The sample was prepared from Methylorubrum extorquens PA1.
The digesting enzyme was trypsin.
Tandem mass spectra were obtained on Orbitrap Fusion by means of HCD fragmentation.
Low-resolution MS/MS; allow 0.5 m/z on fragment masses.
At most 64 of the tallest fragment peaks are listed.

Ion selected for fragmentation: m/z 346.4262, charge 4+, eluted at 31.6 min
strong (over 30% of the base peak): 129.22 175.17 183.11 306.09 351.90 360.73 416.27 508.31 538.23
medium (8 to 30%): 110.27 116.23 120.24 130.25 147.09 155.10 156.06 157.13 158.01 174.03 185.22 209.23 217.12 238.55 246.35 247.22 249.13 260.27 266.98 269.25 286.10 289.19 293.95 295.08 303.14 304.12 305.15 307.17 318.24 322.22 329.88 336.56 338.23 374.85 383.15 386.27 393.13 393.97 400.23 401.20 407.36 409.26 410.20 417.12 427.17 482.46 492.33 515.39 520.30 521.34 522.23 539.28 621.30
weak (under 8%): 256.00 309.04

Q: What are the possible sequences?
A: EDRHPITDIMR (99%)

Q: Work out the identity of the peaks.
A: Imm-H at 110.27; y1 at 175.17; a2 at 217.12; y2 at 306.09; y5 2+ or b5 2+ at 318.24; b6 2+ or y6 2+ at 374.85; b3 at 401.20; b7-H2O 2+ at 416.27; b4 at 538.23

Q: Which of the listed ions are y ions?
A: y1 and y2.

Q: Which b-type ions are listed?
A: b3 and b4.

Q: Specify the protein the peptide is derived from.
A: Maltokinase (treS, A0A1S1P8L9), residues 284 to 294.

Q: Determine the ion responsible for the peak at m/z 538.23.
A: m/z 538.23 is b4: the first 4 residues (EDRH), charge 1+.